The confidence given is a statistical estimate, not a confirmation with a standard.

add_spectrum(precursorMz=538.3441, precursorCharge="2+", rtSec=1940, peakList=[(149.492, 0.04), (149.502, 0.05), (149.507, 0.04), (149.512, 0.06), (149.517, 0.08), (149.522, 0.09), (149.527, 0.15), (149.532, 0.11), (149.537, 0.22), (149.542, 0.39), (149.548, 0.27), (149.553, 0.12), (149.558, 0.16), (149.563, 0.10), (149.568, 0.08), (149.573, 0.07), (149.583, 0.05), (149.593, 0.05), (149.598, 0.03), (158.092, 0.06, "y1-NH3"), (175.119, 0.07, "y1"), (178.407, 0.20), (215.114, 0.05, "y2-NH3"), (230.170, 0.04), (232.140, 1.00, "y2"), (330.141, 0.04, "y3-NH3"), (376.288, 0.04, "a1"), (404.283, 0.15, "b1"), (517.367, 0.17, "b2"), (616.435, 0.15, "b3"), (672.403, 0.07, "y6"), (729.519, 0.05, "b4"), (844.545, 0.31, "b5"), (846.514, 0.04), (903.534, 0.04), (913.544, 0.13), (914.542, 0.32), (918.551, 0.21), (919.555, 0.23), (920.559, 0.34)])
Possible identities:
- (+304.21)-VIVIDGR, probability 70%

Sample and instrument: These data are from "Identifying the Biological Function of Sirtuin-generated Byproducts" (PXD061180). Sample origin: Homo sapiens. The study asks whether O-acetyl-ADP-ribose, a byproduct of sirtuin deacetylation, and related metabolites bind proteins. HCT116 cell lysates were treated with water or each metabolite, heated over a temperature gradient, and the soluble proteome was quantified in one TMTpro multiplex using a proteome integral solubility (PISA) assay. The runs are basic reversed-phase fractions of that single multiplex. The sample: strain: HCT116; material: cell lysate; extract: soluble fraction after 48-58 °C heat gradient; multiplexed treatments: water control, O-acetyl-ADP-ribose, ADP-ribose, nicotinamide, NAD, AMP (1 mM each). The proteins underwent trypsin digestion. Instrument = Orbitrap Fusion Lumos; fragmentation = HCD.